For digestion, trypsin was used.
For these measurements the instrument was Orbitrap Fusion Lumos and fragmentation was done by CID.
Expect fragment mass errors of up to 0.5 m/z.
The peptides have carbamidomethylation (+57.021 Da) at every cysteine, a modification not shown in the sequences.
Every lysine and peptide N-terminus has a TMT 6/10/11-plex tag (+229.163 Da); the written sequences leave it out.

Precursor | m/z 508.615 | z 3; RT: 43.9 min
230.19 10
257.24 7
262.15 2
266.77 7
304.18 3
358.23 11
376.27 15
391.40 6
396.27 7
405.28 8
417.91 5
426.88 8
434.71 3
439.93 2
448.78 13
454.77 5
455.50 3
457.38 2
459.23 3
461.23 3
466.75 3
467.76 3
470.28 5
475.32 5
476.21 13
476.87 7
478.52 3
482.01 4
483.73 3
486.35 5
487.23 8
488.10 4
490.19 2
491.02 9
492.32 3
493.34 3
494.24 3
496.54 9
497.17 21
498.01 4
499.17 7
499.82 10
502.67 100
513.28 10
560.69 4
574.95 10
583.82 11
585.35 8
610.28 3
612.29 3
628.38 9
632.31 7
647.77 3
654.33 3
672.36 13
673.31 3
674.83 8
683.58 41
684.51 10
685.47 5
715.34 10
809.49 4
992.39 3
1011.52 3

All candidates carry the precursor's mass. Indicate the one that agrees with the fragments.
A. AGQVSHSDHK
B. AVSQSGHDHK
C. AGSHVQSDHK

A

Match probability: 99%
Interpreted peaks:
m/z 502.67: p-H2O^3
m/z 497.17: b8-H2O^2
m/z 376.27: y1
m/z 672.36: b5
m/z 448.78: b7^2
m/z 583.82: y8^2
m/z 574.95: b9^2 or y8-H2O^2
m/z 513.28: y2
m/z 715.34: y4
m/z 628.38: y3
m/z 405.28: b6^2
m/z 426.88: y5^2
m/z 585.35: b4
m/z 470.28: y6^2
m/z 486.35: b3
m/z 809.49: b6
m/z 673.31: b5 13C
m/z 654.33: b5-H2O
m/z 1011.52: b8
m/z 612.29: y9^2